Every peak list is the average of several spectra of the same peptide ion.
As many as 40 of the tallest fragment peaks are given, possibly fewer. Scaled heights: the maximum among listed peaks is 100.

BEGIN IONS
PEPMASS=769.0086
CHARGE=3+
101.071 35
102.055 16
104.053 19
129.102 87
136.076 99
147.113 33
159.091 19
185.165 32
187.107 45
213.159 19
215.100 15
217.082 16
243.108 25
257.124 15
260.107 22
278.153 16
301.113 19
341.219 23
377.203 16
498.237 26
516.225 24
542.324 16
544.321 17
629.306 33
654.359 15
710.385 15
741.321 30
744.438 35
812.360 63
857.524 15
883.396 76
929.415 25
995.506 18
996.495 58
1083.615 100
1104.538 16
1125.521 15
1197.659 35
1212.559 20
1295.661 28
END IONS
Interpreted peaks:
* 147.113 = y1
* 278.153 = y2
* 498.237 = y4
* 741.321 = y6
* 812.360 = y7
* 883.396 = y8
* 1125.521 = y10
* 1212.559 = y11
* 260.107 = b2
* 516.225 = b4
* 629.306 = b5
* 129.102 = y1-H2O
* 217.082 = int(SE)
* 257.124 = int(QQ)
* 301.113 = int(NEG)
* 101.071 = imm Q
* 102.055 = imm E
* 104.053 = imm M
* 136.076 = imm Y
Top hit: MQQQLGDQ(deam)YSELAANEGYMK
Estimated probability: 95%
Chemical formula: C97H149N25O36S2; Share of listed intensity explained: 53%; Bonds covered: 11 of 19

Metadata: Source species: Escherichia coli. MS2 fragmentation method: HCD.